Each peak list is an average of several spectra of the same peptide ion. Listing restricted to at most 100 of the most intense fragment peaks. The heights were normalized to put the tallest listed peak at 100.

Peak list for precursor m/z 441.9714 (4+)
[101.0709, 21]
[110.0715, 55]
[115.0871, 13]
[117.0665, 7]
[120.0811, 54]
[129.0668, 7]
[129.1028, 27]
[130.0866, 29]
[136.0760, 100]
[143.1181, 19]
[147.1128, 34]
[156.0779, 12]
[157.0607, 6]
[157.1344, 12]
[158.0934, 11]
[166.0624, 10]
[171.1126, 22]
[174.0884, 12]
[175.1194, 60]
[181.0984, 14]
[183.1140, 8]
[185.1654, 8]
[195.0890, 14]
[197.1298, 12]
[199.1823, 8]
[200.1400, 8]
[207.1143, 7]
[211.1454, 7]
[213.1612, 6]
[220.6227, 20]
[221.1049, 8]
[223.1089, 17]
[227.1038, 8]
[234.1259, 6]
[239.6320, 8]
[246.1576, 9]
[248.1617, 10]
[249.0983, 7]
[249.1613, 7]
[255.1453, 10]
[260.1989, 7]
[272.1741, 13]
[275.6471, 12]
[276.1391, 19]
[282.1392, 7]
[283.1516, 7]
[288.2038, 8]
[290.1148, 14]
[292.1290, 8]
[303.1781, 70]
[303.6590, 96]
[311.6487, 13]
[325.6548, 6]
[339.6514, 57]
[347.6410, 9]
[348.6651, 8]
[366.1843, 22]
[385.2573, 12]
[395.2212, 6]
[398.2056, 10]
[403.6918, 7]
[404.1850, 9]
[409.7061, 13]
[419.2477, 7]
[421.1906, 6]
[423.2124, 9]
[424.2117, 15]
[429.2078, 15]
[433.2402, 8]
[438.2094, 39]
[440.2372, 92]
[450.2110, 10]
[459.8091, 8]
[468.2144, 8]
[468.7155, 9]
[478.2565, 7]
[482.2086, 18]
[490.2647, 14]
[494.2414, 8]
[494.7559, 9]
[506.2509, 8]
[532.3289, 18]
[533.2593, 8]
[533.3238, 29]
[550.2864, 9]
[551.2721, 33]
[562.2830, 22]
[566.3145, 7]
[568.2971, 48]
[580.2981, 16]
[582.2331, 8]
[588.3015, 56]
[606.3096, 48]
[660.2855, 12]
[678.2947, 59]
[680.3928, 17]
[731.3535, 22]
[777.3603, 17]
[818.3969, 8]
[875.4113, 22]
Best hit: VAALEGDVLGSYQHGAR with a sodium ion in place of a proton (+21.982 Da); the site is not settled
Estimated probability: 99%
Protein's organism: Escherichia coli
Matched peaks:
175.1194,y1
246.1576,y2
303.1781,y3
440.2372,y4
220.6227,y4^2+
568.2971,y5
731.3535,y6
366.1843,y6^2+
818.3969,y7
409.7061,y7^2+
875.4113,y8
438.2094,y8^2+
494.7559,y9^2+
171.1126,b2
506.2509,b5
678.2947,b7
158.0934,y1-17
423.2124,y4-17
551.2721,y5-17
276.1391,y5-17^2+
429.2078,y8-18^2+
660.2855,b7-18
143.1181,a2
129.0668,internal GA
185.1654,internal VL-28
195.0890,internal HG
213.1612,internal VL
292.1290,internal YQ
101.0709,Imm-Q
110.0715,Imm-H
136.0760,Imm-Y

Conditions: Sample origin: Escherichia coli. The fragments were produced by HCD.